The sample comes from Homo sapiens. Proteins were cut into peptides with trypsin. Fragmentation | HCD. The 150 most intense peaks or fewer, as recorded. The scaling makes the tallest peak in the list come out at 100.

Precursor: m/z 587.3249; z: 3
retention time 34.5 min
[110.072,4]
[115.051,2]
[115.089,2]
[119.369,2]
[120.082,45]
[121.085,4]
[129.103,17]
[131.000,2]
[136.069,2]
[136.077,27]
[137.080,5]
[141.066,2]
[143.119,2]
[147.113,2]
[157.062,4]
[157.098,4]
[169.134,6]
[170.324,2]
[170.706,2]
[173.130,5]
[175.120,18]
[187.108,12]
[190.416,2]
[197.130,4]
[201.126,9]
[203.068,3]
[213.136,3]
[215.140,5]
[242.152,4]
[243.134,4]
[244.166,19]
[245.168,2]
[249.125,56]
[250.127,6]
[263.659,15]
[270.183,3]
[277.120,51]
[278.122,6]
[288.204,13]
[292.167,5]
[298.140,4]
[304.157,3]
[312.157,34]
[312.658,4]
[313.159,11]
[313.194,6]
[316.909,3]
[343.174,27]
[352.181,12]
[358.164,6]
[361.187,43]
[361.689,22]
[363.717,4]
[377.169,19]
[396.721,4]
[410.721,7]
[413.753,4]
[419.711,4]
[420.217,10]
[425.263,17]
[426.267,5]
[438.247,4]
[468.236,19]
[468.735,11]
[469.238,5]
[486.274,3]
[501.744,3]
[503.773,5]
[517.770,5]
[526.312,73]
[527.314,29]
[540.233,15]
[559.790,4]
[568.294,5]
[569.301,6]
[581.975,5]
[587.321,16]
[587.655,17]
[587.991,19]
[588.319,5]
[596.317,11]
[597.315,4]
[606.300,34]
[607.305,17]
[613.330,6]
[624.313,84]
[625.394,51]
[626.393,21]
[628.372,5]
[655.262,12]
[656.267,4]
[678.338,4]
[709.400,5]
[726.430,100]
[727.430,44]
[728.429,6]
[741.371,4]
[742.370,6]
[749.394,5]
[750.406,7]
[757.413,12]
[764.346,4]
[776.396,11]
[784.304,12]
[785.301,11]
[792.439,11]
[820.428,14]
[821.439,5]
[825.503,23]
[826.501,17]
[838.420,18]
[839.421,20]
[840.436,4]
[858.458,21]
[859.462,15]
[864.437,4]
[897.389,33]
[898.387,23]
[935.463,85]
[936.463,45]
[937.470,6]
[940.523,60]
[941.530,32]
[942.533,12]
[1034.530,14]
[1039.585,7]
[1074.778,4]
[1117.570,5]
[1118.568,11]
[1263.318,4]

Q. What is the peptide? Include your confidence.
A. ADRPPSPVN(deam)VTVTHLR [very high, 99%]

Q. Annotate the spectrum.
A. 175.120 (y1+) | 288.204 (y2+) | 425.263 (y3+) | 213.136 (y3++) | 526.312 (y4+) | 263.659 (y4++) | 313.194 (y5++) | 726.430 (y6+) | 363.717 (y6++) | 825.503 (y7+) | 940.523 (y8+) | 1039.585 (y9+) | 709.400 (y13++) | 343.174 (b3+) | 624.313 (b6+) | 361.187 (b7++) | 820.428 (b8+) | 410.721 (b8++) | 935.463 (b9+) | 468.236 (b9++) | 1034.530 (b10+) | 517.770 (b10++) | 568.294 (b11++) | 606.300 (b6-H2O+) | 352.181 (b7-H2O++) | 1117.570 (b11-H2O+) | 596.317 (a6+) | 792.439 (a8+) | 587.321 (precursor+++) | 169.134 (int PV-CO) | 173.130 (int VT-CO) | 197.130 (int PV) | 201.126 (int VT) | 312.157 (int PVN(deam)) | 438.247 (int RPPS) | 110.072 (immonium H) | 313.159 (int PVN(deam) 13C) | 361.689 (b7++ 13C) | 426.267 (y3+ 13C) | 468.735 (b9++ 13C) | 469.238 (b9++ 13C2) | 527.314 (y4+ 13C) | 587.655 (precursor+++ 13C) | 587.991 (precursor+++ 13C2) | 597.315 (a6+ 13C) | 607.305 (b6-H2O+ 13C) | 727.430 (y6+ 13C) | 728.429 (y6+ 13C2) | 821.439 (b8+ 13C) | 826.501 (y7+ 13C) | 936.463 (b9+ 13C) | 937.470 (b9+ 13C2) | 941.530 (y8+ 13C) | 942.533 (y8+ 13C2)

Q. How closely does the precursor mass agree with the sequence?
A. The error is +8.6 ppm relative to the theoretical m/z of 587.3198.

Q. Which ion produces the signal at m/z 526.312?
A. That's y4+ at m/z 526.312, in other words the last 4 residues (THLR), charge 1+.